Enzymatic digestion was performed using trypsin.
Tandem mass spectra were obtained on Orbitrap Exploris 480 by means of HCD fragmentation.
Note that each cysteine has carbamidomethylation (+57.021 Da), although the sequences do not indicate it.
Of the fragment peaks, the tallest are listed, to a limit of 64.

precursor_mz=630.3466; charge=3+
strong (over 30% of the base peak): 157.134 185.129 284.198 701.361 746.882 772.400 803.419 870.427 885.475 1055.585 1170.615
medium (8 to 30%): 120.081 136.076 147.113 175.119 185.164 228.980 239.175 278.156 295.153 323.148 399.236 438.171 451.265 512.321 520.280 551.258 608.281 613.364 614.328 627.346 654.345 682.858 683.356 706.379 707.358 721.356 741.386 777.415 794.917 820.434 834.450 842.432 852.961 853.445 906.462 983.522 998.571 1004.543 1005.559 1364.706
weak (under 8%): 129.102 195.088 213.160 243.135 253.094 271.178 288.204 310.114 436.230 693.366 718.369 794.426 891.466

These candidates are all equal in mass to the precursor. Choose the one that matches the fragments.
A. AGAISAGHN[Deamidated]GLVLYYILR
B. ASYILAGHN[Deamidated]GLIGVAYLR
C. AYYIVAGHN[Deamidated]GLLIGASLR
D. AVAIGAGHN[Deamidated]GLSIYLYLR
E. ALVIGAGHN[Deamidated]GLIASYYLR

Answer: E
The b and y ions that match come to 2 for A, 3 for B, 2 for C, 3 for D and 22 for E.

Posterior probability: 0.99
Interpreted peaks:
  175.119 y1
  288.204 y2
  451.265 y3
  614.328 y4
  701.361 y5
  772.400 y6
  885.475 y7
  998.571 y8
  1055.585 y9
  1170.615 y10
  654.345 y11^2
  1364.706 y12
  682.858 y12^2
  718.369 y13^2
  746.882 y14^2
  803.419 y15^2
  852.961 y16^2
  185.129 b2
  284.198 b3
  834.450 b9
  891.466 b10
  1004.543 b11
  271.178 y2-NH3
  683.356 y5-H2O
  794.426 y15-H2O^2
  794.917 y15-NH3^2
  157.134 a2
  185.164 int(LV-CO)
  195.088 int(GH)
  213.160 int(LV)
  253.094 int(HN[Deamidated])
  310.114 int(GHN[Deamidated])
  323.148 int(GAGH)
  136.076 immonium Y